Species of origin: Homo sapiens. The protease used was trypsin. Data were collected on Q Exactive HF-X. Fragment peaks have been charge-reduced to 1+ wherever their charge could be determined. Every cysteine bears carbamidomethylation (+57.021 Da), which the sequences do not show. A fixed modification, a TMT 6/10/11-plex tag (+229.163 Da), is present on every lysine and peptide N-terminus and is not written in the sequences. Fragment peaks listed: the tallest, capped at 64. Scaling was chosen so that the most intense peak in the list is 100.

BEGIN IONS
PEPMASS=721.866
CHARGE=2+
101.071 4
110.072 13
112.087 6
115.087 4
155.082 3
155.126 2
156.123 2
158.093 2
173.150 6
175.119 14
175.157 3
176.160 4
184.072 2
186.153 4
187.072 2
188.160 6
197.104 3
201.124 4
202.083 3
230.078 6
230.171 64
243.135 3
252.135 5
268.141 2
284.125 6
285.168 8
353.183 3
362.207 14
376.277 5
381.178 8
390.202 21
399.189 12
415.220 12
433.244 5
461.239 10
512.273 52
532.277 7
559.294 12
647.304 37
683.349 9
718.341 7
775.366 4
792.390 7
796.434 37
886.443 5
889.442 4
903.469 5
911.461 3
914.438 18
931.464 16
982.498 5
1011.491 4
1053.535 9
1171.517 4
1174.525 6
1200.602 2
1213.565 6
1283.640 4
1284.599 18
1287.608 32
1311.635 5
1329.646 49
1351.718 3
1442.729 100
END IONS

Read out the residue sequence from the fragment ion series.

Converting the precursor at m/z 721.866 (2+) to neutral mass gives 1441.717 Da.

The y ladder begins at 19.018 (water plus a proton) and is read from the C-terminus:
y 415.220: +396.202 = a gap, not read here
y 512.273: +97.053 = P
y 796.434: +284.161 = possibly Q + R
y 911.461: +115.027 = D
y 982.498: +71.037 = A
y 1053.535: +71.037 = A
Spacing between the final y ion and MH+: 389.19 = C(+57.02) with the terminal +229.16

b ladder, read from the N-terminal end, beginning with a proton (1.007):
b1 390.202: +389.195 = C(+57.02) with the terminal +229.16
b2 461.239: +71.037 = A
b3 532.277: +71.038 = A
b4 647.304: +115.027 = D
b5 718.341: +71.037 = A
b6 775.366: +57.025 = G
b7 931.464: +156.098 = R
b 1311.635: +380.171 = a gap, not read here
Whole peptide (MH+, less water) minus the last b ion: 113.08 = L/I

Across the two ladders, b 1311.635 to the complement of y 415.220: 283.12 = possibly P + W

Combined: CAADAGRP{283.12}L. These steps give only the mass of each gap. Any L could be I.

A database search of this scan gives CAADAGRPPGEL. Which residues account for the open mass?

283.12: PGE, 283.117 by calculation
Total: 1441.719 Da calculated, 1441.717 Da from the precursor.

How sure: very high
Identified fragments:
y4	415.220
y5 +P	512.273
y8 +AGR	796.434
y9 +D	911.461
y10 +A	982.498
y11 +A	1053.535
b1 +C	390.202
b2 +A	461.239
b3 +A	532.277
b4 +D	647.304
b5 +A	718.341
b6 +G	775.366
b7 +R	931.464
b11	1311.635
y2-H2O	243.135
b7-NH3	914.438
b8-NH3	1011.491
a1	362.207
a2	433.244
a7	903.469
a11	1283.640
p	1442.729
internal PPG	252.135
internal PGE	284.125
internal AGR	285.168
internal PPGE	381.178
imm R-NH3	112.087
whole tag	230.171